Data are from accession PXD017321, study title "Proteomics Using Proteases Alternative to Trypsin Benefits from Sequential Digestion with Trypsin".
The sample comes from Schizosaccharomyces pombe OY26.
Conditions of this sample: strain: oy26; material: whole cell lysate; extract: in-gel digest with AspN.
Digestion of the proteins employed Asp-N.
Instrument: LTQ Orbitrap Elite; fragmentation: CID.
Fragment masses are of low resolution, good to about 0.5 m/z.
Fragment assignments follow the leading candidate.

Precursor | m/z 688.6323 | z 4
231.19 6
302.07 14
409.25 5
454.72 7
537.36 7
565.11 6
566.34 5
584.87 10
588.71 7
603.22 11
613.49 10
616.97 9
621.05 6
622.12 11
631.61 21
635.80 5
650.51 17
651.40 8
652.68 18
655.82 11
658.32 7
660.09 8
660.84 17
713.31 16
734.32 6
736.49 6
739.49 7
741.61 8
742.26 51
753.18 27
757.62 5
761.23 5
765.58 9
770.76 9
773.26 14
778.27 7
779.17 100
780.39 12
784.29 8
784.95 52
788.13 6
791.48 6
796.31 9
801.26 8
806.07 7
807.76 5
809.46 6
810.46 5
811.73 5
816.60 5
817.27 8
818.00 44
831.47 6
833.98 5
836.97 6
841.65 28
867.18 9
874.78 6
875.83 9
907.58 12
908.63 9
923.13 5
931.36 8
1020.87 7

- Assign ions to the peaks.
  409.25	y(3) +AYR
537.36	y(4) +K
650.51	y(5) +I
779.17	y(6) +E
907.58	y(7) +K
603.22	y(10) 2+ +ALL
816.60	y(14) 2+
867.18	y(15) 2+ +T
931.36	y(16) 2+ +K
742.26	y(19) 3+ +SFQ
784.95	y(20) 3+ +Q
231.19	b(2) +DD
302.07	b(3) +A
923.13	b(17) 2+
765.58	b(14)-H2O 2+
652.68	y(11) 2+ or b(18)-H2O 3+
651.40	y(5) 13C
908.63	y(7) 13C

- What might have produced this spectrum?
    DDAVQSFQKTKEAVALLKEIKAYR (99%)

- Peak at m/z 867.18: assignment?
  The peak at m/z 867.18 is y(15) 2+: the last 15 residues (TKEAVALLKEIKAYR), charge 2+.

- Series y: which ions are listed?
  y3, y4, y5, y6, y7, y10, y14, y15, y16, y19 and y20.

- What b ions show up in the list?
  b2, b3 and b17.